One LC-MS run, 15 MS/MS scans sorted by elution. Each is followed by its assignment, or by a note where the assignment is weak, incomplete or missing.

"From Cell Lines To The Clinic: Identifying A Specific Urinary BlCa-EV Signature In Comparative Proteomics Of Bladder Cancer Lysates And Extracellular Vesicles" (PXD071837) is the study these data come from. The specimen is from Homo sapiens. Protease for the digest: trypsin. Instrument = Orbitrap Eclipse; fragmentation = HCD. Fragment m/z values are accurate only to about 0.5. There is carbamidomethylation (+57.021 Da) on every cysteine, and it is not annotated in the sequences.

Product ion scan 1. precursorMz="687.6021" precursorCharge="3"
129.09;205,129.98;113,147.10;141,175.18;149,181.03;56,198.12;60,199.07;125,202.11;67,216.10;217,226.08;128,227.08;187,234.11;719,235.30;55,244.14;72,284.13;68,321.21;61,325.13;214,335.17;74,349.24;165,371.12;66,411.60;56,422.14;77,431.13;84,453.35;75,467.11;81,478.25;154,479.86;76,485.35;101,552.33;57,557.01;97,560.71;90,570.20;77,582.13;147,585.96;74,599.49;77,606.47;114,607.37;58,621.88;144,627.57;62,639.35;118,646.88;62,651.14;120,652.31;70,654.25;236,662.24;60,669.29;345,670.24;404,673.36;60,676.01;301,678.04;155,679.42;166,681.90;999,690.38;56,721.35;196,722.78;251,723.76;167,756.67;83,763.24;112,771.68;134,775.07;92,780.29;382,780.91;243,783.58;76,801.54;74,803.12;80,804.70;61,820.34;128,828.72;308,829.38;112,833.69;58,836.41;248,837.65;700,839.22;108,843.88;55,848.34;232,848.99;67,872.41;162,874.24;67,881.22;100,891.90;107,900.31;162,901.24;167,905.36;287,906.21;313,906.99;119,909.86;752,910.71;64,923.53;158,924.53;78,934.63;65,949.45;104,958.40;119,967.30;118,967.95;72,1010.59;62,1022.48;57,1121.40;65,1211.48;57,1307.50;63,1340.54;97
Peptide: QN[Deamidated]GSNDSDRYSDNEEDSK
P(correct): 0.98
Ions assigned:
129.09 y1-18
147.10 y1
175.18 y3^2
216.10 a2 or y2-18
226.08 b2-18
227.08 b2-17
234.11 y2
244.14 b2
284.13 b3-17
349.24 y3
371.12 b4-17
478.25 y4
621.88 y10^2
679.42 y11^2
681.90 parent-18^3
721.35 y6
722.78 y12^2
780.29 y13^2
836.41 y7
837.65 y14^2
881.22 y15^2
905.36 y8-18 or b16-18^2
923.53 y8
924.53 y8 M+1
967.30 y17^2
1340.54 b12

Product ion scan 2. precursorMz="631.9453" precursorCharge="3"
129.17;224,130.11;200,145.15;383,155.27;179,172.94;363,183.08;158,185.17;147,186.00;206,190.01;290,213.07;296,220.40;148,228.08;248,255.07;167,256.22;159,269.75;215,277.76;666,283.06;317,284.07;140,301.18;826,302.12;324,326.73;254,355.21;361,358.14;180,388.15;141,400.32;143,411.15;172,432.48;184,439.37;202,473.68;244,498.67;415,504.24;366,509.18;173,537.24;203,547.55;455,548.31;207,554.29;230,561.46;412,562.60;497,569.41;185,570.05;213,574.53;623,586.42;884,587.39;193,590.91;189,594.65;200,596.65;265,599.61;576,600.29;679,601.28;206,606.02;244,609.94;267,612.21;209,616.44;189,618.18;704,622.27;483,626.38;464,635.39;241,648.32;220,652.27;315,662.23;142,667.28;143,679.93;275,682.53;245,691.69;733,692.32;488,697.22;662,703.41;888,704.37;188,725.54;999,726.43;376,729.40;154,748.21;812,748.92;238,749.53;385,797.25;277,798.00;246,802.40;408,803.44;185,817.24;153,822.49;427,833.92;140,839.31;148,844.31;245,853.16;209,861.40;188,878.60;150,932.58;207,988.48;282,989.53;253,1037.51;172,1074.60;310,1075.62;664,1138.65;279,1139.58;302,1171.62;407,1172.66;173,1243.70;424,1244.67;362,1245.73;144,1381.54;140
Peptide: HYPNEDAPKSGTSCSSR at M+1
P(correct): 0.95
Ions assigned:
255.07 y4^2
301.18 b2
509.18 y4
569.41 y11^2
691.69 y13^2
697.22 y6
748.21 y14^2
797.25 y15^2
878.60 y16^2
1139.58 b10
1381.54 y13

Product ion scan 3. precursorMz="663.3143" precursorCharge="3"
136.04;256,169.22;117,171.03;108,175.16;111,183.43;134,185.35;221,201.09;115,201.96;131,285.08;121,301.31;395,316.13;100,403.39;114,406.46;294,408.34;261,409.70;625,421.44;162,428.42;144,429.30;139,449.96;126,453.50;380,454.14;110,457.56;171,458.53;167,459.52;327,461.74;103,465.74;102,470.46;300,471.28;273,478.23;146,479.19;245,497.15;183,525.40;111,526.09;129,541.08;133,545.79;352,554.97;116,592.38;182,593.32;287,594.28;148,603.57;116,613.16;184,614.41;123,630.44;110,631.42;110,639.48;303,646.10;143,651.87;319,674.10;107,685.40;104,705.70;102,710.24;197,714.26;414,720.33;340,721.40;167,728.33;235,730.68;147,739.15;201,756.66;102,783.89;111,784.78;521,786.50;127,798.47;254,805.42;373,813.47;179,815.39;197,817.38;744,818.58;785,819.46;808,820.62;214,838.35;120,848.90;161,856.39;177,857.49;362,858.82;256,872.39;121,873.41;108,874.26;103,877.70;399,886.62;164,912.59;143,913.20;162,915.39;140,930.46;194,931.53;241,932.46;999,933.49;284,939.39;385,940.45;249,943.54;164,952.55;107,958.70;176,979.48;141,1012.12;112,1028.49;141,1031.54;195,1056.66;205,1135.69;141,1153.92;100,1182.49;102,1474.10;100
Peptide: HYTGPGDQTVNPQN[Deamidated]GFVR
P(correct): 0.85
Also possible: HYTGPGDQTVN[Deamidated]PQNGFVR (prob. 0.05)
The doubt is over which residue is modified.
Ions assigned under the best match:
136.04 Y immonium
175.16 y1
201.96 b3^2
301.31 b2
403.39 y3-18
421.44 y3
459.52 b4
470.46 b9-18^2
478.23 y4
593.32 y5
594.28 y5 M+1
728.33 b7
784.78 b15^2
818.58 y7
856.39 b8
932.46 y8
933.49 y8 M+1
1031.54 y9
1056.66 b10

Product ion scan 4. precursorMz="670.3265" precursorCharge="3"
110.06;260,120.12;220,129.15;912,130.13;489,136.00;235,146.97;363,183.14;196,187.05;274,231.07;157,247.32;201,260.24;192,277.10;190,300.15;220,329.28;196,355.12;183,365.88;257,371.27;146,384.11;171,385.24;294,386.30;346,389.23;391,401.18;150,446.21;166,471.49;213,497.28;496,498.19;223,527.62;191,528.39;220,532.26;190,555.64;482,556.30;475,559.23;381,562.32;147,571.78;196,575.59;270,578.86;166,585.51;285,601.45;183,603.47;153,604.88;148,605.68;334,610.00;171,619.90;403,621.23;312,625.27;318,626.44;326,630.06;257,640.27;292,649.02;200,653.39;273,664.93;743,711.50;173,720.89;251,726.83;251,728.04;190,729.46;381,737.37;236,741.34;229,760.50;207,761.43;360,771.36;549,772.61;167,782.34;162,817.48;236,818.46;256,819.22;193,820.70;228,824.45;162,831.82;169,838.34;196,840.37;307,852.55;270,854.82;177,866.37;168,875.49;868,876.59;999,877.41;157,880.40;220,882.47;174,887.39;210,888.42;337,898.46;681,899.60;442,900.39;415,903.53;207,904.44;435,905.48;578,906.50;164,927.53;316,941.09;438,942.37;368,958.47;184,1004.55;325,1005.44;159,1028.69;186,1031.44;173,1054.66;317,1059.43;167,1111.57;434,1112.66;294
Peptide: KMN[Deamidated]GTLDHPDQPDLDAIK
P(correct): 0.95
Ions assigned:
110.06 H immonium
129.15 y1-18
146.97 y1
260.24 y2 or b2
386.30 y7^2
446.21 y4
555.64 b10^2
559.23 y5
619.90 b11^2
625.27 y11^2
761.43 b7
771.36 y7
782.34 b14^2
840.37 b15^2
875.49 y16^2 or b16^2
880.40 b8-18
882.47 y8-17
898.46 b8
941.09 y17^2
1111.57 y10
1112.66 y10 M+1

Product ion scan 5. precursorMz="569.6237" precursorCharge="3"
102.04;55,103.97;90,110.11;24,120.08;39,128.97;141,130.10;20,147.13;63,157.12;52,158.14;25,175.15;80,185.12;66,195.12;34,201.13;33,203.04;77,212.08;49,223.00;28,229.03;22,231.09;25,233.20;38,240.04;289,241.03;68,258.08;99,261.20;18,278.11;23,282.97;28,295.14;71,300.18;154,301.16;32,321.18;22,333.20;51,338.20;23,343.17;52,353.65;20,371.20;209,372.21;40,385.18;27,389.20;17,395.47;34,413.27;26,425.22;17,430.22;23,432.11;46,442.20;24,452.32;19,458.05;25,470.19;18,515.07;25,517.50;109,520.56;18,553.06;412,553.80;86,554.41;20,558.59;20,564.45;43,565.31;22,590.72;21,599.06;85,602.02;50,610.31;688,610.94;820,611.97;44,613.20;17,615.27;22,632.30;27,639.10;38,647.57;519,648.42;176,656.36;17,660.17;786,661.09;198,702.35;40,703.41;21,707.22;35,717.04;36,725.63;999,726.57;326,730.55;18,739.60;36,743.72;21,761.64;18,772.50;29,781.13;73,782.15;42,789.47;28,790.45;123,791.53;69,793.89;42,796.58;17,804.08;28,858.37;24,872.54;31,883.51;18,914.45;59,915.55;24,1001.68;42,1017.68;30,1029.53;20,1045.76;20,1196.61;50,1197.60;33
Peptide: IADLPPAN[Deamidated]PDHIGGYR
P(correct): 0.90
Also possible: IADLPPANPDHIGGYR at M+1 (prob. 0.05)
Either deamidation, or the instrument picked a heavier isotope.
Ions assigned under the best match:
110.11 H immonium
175.15 y1
185.12 b2
300.18 b3
338.20 y2
413.27 b4
599.06 y11^2
647.57 y12^2
702.35 y6
703.41 y6 M+1
914.45 y8
915.55 y8 M+1
1029.53 y9

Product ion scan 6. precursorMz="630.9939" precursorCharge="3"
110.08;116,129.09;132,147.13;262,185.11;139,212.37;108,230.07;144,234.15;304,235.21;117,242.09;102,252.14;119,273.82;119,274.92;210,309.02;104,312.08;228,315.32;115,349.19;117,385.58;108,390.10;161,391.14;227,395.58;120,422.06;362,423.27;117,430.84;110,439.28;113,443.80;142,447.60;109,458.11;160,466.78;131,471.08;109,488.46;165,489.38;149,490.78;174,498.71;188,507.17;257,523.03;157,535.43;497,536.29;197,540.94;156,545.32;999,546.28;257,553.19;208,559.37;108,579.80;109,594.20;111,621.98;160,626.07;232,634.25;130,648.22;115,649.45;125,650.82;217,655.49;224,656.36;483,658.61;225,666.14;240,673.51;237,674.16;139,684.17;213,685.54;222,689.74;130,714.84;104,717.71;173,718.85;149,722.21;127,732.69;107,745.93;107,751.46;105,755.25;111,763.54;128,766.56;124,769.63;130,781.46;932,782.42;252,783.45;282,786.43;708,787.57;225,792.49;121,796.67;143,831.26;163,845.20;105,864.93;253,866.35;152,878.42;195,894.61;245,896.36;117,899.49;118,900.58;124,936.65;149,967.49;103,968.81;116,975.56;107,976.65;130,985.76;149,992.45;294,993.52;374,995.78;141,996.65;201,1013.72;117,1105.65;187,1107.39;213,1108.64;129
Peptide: HNLGINNN[Deamidated]NILQPVDSK
P(correct): 0.75
Also possible: HNLGINN[Deamidated]NNILQPVDSK (prob. 0.10); HNLGINNNN[Deamidated]ILQPVDSK (prob. 0.05)
The doubt is over which residue is modified.
Ions assigned under the best match:
110.08 H immonium
129.09 y1-18
147.13 y1
234.15 y2
252.14 b2
349.19 y3
422.06 b4
535.43 b5
536.29 b5 M+1
545.32 y5
546.28 y5 M+1
553.19 b10^2
621.98 y11^2
649.45 b6
656.36 y6-17
786.43 y7
787.57 y7 M+1
878.42 b8
899.49 y8
992.45 b9
1105.65 b10

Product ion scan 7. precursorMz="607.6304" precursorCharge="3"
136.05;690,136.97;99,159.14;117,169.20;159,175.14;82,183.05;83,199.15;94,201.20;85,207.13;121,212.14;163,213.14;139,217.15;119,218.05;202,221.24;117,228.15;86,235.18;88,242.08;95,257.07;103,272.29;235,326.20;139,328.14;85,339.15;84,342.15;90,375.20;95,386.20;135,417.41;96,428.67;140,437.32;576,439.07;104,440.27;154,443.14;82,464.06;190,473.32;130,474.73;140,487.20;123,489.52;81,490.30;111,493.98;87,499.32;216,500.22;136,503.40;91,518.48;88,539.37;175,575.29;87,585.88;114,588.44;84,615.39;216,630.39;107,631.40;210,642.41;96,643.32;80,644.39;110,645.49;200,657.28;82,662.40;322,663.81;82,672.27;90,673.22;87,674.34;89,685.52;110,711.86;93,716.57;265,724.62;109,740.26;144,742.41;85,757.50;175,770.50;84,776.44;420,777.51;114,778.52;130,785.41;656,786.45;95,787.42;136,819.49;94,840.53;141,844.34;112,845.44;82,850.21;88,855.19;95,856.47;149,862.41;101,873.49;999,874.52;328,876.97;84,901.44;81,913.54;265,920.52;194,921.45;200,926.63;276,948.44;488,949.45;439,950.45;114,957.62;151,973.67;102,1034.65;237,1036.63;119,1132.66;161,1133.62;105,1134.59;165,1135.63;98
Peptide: MDRPN[Deamidated]GLYPNYLNPR
P(correct): 0.95
Ions assigned:
136.05 Y immonium
175.14 y1
272.29 y2
375.20 a3
386.20 y3
437.32 y7^2
474.73 b8^2
499.32 y4
575.29 y9^2
615.39 b5
662.40 y5
672.27 b6
776.44 y6
777.51 y6 M+1
785.41 b7
786.45 b7 M+1
873.49 y7
874.52 y7 M+1
948.44 b8
1036.63 y8

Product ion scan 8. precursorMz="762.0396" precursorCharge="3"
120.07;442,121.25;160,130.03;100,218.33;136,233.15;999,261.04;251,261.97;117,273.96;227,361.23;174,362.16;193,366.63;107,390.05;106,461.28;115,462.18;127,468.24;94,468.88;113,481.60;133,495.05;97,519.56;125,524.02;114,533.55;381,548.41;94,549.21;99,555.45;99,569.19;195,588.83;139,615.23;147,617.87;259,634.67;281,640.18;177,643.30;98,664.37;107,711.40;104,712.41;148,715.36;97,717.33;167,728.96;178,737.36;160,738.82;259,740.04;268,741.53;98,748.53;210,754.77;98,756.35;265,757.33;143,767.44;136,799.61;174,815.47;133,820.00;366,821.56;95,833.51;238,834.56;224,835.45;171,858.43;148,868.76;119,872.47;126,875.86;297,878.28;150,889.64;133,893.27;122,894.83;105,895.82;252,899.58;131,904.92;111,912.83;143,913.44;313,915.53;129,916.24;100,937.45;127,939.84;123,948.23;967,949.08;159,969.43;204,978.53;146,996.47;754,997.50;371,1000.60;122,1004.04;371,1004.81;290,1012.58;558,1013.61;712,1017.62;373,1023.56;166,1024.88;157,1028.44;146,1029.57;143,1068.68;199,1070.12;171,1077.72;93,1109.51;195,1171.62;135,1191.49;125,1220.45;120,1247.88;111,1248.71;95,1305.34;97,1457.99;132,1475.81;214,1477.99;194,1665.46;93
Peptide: FIEAGQYNN[Deamidated]HLYGTSVQSVR
P(correct): 0.55
Also possible: FIEAGQYN[Deamidated]NHLYGTSVQSVR (prob. 0.45)
The doubt is over which residue is modified.
Ions assigned under the best match:
120.07 F immonium
233.15 a2
261.04 b2
273.96 y2
361.23 y3
362.16 a3
390.05 b3
461.28 b4
555.45 y10^2
738.82 y13^2
754.77 b13^2
756.35 parent-18^3
815.47 y8-18
820.00 y14^2
833.51 y8
912.83 y16^2
948.23 y17^2
978.53 y9-18
996.47 y9
997.50 y9 M+1
1012.58 y18^2
1109.51 y10
1475.81 y13

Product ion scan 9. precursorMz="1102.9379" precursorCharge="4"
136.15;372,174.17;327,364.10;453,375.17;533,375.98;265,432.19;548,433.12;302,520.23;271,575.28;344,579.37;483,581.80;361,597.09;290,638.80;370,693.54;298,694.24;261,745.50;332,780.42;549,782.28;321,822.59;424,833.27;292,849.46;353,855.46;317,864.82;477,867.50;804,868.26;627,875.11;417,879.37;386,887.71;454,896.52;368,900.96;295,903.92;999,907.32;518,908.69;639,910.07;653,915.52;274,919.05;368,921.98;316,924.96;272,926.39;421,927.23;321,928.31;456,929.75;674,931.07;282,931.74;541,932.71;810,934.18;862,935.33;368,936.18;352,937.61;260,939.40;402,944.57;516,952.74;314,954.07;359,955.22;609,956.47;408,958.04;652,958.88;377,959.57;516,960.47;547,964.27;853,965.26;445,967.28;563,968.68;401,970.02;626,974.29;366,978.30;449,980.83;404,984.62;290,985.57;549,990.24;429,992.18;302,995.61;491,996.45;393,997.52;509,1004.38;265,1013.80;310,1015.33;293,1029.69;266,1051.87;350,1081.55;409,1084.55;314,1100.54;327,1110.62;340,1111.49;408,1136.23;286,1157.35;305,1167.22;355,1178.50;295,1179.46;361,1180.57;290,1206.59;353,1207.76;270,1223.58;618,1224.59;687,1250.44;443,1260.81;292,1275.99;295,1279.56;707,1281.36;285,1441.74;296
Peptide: GGGGYGGSGDGYNGFGNDGSNFGGGGSYNDFGNYNNQSSNFGPMK at M+3
P(correct): 0.90
Ions assigned:
136.15 Y immonium
375.17 y3
432.19 y4
579.37 y5
693.54 y6
780.42 y7
867.50 y8
995.61 y9
996.45 y9 M+1
1206.59 y23^2
1223.58 y11

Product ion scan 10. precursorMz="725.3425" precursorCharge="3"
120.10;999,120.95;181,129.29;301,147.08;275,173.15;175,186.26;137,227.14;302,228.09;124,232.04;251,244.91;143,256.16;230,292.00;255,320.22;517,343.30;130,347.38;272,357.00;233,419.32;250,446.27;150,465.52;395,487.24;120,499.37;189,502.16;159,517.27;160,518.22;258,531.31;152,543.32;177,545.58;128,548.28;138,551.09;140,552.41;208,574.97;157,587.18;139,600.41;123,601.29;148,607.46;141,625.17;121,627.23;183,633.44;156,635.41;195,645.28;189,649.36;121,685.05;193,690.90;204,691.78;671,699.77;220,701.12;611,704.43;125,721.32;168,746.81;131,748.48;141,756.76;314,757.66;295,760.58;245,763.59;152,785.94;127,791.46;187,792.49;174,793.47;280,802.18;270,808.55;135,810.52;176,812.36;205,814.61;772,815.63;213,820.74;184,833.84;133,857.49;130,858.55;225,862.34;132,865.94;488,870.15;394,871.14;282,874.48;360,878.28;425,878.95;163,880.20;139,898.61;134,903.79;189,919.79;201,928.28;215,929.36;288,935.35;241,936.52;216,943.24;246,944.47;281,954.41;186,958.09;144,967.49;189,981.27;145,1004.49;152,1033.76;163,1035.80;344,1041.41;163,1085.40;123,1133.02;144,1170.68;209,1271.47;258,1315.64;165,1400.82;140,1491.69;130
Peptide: DGFVQDIQNDIHASSSLN[Deamidated]GR
P(correct): 0.99
Ions assigned:
120.10 F immonium
173.15 b2
232.04 y2
320.22 b3
419.32 b4
465.52 y9^2
645.28 b6-17
691.78 b12^2
721.32 y7
756.76 y14^2
814.61 y15^2 or b15^2
878.28 y16^2
928.28 y17^2
929.36 y9
1271.47 y12

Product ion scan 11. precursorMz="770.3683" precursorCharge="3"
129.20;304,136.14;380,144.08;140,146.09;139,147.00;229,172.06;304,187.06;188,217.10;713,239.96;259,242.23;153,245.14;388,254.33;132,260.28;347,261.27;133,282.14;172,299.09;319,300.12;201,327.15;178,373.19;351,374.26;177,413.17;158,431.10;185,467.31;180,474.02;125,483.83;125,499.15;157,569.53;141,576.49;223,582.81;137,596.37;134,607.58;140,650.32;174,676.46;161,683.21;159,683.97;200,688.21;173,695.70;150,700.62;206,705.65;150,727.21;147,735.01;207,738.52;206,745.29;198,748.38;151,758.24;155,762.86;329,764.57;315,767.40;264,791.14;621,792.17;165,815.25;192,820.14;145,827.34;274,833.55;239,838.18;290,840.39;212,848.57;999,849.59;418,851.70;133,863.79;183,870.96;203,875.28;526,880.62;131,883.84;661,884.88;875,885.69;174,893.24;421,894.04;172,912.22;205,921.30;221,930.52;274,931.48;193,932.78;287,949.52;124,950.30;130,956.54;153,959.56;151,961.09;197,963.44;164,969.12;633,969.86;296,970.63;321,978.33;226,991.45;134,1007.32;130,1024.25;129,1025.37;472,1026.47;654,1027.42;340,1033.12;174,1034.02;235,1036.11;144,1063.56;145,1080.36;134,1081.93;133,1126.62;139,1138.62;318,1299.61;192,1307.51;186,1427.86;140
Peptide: MLQGLANGPQ[Deamidated]CAHYCFSLLK
P(correct): 0.70
Also possible: MLQGLAN[Deamidated]GPQCAHYCFSLLK (prob. 0.15)
The doubt is over which residue is modified.
Ions assigned under the best match:
129.20 y1-18
136.14 Y immonium
147.00 y1
217.10 a2
242.23 y2-18
245.14 b2
260.28 y2
373.19 b3
413.17 b4-17
596.37 b6-18
762.86 y12^2
764.57 parent-18^3
767.40 y6
791.14 y13^2
848.57 y14^2
883.84 y15^2
930.52 y7
931.48 y7 M+1
969.12 y17^2 or b17^2
1025.37 b18^2
1033.12 y18^2
1081.93 b19^2
1138.62 y9

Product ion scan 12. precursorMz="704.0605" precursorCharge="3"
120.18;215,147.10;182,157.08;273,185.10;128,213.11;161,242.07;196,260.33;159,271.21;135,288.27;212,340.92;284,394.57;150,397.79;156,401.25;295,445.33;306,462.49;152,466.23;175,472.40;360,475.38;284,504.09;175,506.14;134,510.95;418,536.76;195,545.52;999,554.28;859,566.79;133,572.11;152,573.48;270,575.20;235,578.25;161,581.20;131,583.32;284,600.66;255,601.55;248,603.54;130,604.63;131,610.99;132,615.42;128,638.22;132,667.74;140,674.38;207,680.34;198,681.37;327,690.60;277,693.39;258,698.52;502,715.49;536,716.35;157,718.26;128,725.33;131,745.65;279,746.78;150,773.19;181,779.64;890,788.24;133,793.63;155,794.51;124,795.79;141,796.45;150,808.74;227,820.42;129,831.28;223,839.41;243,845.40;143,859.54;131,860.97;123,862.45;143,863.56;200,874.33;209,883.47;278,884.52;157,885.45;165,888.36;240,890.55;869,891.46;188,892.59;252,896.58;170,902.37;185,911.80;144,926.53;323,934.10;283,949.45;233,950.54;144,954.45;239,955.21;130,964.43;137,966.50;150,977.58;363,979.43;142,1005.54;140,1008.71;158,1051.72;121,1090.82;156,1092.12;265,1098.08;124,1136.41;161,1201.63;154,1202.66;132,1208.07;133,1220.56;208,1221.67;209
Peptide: DRQELLQHSLPLGSYLLK
P(correct): 0.90
Ions assigned:
147.10 y1
260.33 y2
510.95 b8^2
545.52 b9-18^2 or y10^2
554.28 b9^2
610.99 b10^2
680.34 y6
788.24 b14^2
793.63 y7
883.47 b7
884.52 b7 M+1
890.55 y8
891.46 y8 M+1
1220.56 b10

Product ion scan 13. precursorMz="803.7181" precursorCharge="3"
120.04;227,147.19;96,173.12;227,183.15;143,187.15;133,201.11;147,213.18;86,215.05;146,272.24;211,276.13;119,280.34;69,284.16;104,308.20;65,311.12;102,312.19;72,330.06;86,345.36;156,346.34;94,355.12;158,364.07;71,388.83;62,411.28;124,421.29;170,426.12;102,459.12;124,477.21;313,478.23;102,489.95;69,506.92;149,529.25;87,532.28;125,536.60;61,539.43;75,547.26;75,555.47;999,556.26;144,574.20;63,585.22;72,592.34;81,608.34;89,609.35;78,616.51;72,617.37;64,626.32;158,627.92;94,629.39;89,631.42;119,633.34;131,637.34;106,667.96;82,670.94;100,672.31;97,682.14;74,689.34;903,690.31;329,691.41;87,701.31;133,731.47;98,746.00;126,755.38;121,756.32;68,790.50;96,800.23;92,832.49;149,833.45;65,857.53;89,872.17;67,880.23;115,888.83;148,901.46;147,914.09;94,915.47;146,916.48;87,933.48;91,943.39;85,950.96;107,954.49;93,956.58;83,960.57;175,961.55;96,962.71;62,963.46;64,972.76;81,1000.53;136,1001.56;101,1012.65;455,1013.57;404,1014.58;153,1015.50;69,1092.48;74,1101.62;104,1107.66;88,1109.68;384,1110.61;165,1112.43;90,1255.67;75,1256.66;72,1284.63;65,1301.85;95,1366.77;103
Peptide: DVSALFPDVVN[Deamidated]CMQTDNLELK
P(correct): 0.70
Also possible: DVSALFPDVVNCMQ[Deamidated]TDNLELK (prob. 0.15)
The doubt is over which residue is modified.
Ions assigned under the best match:
120.04 F immonium
147.19 y1
187.15 a2 or b4^2
215.05 b2
284.16 b3-18
355.12 b4-18
616.51 y5
626.32 y10^2
633.34 b6
731.47 y6
832.49 y7
833.45 y7 M+1
954.49 b17^2
960.57 y8
961.55 y8 M+1
1366.77 y11

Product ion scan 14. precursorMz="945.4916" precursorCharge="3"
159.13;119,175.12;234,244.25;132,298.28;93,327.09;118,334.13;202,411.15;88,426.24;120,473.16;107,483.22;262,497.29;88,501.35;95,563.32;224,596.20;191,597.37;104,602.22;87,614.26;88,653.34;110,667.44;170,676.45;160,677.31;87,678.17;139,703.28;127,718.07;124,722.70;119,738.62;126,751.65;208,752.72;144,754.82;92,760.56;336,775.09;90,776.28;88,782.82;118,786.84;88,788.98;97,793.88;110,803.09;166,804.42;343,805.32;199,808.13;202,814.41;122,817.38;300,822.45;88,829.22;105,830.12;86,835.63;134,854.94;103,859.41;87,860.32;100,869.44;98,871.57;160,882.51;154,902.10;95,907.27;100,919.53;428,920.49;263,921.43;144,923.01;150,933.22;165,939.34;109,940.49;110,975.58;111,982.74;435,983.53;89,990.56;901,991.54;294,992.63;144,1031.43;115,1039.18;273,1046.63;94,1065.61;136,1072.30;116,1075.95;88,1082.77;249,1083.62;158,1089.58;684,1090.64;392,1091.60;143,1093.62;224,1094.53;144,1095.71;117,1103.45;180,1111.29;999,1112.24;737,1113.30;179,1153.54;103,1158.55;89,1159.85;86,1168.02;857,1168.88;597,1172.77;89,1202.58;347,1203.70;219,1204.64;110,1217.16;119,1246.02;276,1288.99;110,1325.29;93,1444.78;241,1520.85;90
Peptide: none found

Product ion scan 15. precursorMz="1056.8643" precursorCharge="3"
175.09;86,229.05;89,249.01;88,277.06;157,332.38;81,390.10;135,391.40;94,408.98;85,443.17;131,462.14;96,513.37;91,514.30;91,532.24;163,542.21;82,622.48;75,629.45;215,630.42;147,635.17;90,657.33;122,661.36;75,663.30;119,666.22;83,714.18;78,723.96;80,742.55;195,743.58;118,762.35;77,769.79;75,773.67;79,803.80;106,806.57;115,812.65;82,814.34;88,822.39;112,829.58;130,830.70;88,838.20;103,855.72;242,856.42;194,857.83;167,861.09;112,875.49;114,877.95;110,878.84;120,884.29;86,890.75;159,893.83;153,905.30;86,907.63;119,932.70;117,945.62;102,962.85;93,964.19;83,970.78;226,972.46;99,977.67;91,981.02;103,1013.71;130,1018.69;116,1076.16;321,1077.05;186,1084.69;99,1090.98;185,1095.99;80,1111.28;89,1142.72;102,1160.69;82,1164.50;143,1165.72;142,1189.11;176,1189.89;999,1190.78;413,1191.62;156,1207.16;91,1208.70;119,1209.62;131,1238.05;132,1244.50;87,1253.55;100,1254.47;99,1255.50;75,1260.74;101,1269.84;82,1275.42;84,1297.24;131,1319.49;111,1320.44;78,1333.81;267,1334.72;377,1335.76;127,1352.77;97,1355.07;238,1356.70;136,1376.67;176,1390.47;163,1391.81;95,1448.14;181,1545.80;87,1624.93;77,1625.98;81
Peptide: none found